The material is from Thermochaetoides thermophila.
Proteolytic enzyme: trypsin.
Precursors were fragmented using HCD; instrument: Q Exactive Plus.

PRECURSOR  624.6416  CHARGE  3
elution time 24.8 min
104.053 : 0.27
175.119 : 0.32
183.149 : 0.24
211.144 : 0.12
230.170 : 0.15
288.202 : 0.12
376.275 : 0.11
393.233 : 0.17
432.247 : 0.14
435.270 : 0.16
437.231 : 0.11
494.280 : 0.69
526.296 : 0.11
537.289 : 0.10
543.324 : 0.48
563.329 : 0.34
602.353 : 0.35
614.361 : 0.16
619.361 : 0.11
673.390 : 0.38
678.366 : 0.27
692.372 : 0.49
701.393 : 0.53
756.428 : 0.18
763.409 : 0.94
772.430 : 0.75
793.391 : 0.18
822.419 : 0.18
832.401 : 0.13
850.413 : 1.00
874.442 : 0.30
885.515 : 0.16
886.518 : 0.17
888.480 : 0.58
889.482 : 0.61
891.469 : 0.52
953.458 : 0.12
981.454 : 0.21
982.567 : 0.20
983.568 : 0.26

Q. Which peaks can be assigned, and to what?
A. 175.119 is y1 +R, 288.202 is y2 +L, 435.270 is y3 +F, 563.329 is y4 +Q, 692.372 is y5 +E, 763.409 is y6 +A, 891.469 is y7 +Q, 393.233 is b1 +(tmt)-Y, 494.280 is b2 +T, 678.366 is b4 +PS, 793.391 is b5 +N(deam), 850.413 is b6 +G, 981.454 is b7 +M, 874.442 is y7-NH3, 437.231 is y7-H2O++, 832.401 is b6-H2O, 822.419 is a6, 953.458 is a7, 104.053 is immonium M, 230.170 is intact tag

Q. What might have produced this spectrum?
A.
#1 (tmt)-YTPSN(deam)GMQAEQFLR - secure

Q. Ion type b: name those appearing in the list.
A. b1, b2, b4, b5, b6 and b7.